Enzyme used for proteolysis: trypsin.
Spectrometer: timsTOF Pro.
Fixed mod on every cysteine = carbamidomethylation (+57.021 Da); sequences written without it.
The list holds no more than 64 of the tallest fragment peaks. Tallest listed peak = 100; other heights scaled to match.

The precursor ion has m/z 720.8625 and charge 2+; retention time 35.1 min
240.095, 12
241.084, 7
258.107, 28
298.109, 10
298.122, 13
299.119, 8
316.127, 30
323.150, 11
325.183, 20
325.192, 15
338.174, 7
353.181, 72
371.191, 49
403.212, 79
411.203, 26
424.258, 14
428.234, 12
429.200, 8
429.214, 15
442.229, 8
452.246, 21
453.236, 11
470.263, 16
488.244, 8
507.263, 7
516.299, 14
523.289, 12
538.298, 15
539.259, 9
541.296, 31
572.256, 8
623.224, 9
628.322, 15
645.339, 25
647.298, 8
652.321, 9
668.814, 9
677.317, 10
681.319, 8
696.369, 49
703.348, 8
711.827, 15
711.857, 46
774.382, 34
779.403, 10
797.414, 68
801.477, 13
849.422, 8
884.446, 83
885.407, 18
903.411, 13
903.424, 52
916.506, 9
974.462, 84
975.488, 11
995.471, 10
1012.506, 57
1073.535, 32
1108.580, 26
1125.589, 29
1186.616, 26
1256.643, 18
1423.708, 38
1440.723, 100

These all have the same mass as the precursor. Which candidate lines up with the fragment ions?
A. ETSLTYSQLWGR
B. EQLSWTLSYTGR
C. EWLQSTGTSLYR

Which one? C, EWLQSTGTSLYR.

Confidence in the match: very strong
Fragment ions: [(298.122, "b2-H2O"), (316.127, "b2"), (411.203, "b3-H2O"), (429.214, "b3"), (538.298, "y4"), (539.259, "b4-H2O"), (696.369, "y6"), (711.857, "prec-H2O²⁺"), (779.403, "y7-H2O"), (797.414, "y7"), (884.446, "y8"), (885.407, "b8-H2O"), (903.424, "b8"), (995.471, "y9-NH3"), (1012.506, "y9"), (1125.589, "y10")]